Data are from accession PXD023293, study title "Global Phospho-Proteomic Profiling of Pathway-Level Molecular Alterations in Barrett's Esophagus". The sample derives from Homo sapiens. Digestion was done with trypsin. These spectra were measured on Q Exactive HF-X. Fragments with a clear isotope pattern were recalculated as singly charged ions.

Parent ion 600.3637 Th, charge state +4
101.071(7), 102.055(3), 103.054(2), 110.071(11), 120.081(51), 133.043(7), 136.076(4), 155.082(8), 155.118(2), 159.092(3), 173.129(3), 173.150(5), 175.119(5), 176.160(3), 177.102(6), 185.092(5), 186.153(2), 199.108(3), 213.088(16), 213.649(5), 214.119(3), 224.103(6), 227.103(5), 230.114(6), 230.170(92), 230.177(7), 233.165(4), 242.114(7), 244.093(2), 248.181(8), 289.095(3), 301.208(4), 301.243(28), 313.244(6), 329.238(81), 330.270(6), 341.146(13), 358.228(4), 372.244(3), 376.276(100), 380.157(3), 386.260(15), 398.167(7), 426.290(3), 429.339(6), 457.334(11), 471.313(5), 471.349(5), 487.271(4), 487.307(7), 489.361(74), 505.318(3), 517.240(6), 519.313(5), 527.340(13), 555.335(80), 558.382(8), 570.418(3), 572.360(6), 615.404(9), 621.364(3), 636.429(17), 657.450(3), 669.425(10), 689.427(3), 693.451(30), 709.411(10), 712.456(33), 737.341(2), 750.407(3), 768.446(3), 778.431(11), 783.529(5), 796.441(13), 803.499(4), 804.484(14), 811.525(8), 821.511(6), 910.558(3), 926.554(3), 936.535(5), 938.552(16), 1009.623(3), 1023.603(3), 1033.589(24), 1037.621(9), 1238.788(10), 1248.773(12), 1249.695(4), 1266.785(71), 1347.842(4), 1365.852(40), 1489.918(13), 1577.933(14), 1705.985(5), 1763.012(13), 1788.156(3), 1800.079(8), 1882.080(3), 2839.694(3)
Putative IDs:
1) (+229.16)-VPEPGSIK(+229.16)VPDQGFIK(+229.16): very strong
Modified residues: a TMT 6/10/11-plex tag on the N-terminus, a TMT 6/10/11-plex tag on K8 and a TMT 6/10/11-plex tag on K16
Precursor error: +0.7 ppm
Backbone bonds with an ion: 14 of 15
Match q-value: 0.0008
Protein: Small proline-rich protein 3 (SPRR3, Q9UBC9)
Residues: 109-124
Measured neutral mass: 2397.426 Da
Stretches of unproven order: P4-G5
Peak identities: 101.07 imm(Q), 102.06 imm(E), 120.08 imm(F), 155.08 int(PG), 185.09 int(PD-CO), 199.11 int(PE-CO), 213.09 int(PD), 224.10 int(PGS-H2O), 227.10 int(PE), 230.17 intact tag, 242.11 int(PGS), 244.09 int(DQ), 301.24 a1, 329.24 b1, 341.15 int(PDQ), 376.28 y1, 398.17 int(PDQG), 426.29 b2, 429.34 int(K(+229.16)V-CO), 457.33 int(K(+229.16)V), 471.35 y2-H2O, 489.36 y2, 527.34 a3, 555.34 b3, 558.38 int(SIK(+229.16)), 570.42 int(IK(+229.16)V), 615.40 int(GSIK(+229.16)), 636.43 y3, 657.45 int(SIK(+229.16)V), 693.45 y4, 709.41 b5, 712.46 int(PGSIK(+229.16)), 768.45 a6, 778.43 b6-H2O, 796.44 b6, 804.48 y5-NH3, 811.53 int(PGSIK(+229.16)V), 821.51 y5, 936.54 y6, 1033.59 y7, 1238.79 a8, 1248.77 b8-H2O, 1266.79 b8, 1347.84 b9-H2O, 1365.85 b9, 1489.92 y9, 1577.93 b11, 1705.99 b12, 1763.01 b13